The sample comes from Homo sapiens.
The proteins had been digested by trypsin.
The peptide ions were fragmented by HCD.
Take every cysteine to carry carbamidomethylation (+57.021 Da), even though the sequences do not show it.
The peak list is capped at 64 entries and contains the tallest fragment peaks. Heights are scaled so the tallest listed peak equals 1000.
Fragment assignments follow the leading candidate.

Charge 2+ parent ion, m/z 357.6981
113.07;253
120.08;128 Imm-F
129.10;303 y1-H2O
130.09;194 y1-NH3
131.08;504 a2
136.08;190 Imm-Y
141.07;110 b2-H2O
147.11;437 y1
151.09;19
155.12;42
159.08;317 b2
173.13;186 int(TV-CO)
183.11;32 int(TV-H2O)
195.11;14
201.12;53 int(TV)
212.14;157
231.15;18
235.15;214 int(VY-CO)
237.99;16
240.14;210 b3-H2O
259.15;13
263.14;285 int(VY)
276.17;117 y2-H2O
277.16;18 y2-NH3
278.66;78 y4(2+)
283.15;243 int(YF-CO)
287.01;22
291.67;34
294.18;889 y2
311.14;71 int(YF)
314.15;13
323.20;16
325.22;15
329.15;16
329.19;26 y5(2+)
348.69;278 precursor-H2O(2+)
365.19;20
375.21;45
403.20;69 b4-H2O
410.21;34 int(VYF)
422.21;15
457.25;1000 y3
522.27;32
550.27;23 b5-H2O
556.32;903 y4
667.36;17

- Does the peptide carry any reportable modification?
  No, there is none to report.

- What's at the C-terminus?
  That is lysine (K).

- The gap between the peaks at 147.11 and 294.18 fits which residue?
  Gap: 147.07 | Match: phenylalanine (F) | Residue mass: 147.07

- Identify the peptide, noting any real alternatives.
  GTVYFK
How sure: 99%

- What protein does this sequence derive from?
  Peptidyl-prolyl cis-trans isomerase FKBP4 (FKBP4, Q02790), residues 277 to 282 (other genes whose proteins hold it: 2).

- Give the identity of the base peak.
  m/z 457.25 = y3; the last 3 residues (YFK), charge 1+.

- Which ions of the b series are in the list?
  b2.